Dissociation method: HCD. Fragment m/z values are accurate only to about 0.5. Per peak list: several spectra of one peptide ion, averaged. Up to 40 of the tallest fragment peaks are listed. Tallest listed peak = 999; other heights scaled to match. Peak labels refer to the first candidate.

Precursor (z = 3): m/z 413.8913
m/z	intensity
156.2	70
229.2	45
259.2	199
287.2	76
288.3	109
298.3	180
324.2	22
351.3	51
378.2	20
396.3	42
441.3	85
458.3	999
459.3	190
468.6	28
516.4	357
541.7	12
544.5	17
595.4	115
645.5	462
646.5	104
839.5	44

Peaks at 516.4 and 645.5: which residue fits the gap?
The spacing comes out at 129.1. That corresponds to glutamate (E), residue mass 129.0.

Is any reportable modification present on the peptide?
No modification to report.

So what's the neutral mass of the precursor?
Multiplying (m/z − 1.00728) by 3 gives a neutral mass of 1238.652 Da.

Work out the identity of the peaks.
* 288.3 = y2
* 516.4 = y4
* 645.5 = y5
* 839.5 = y7
* 458.3 = b4
* 595.4 = b5
* 298.3 = b5++
* 287.2 = b2-NH3
* 441.3 = b4-NH3
* 459.3 = b4 iso1
* 646.5 = y5 iso1

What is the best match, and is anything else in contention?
{"RFPGHEEVLR": "firm"}

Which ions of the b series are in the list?
b4 and b5.

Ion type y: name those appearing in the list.
y2, y4, y5 and y7.

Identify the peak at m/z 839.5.
Peak at m/z 839.5, assigned y7: the last 7 residues (GHEEVLR), charge 1+.

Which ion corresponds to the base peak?
m/z 458.3 is b4: the first 4 residues (RFPG), charge 1+.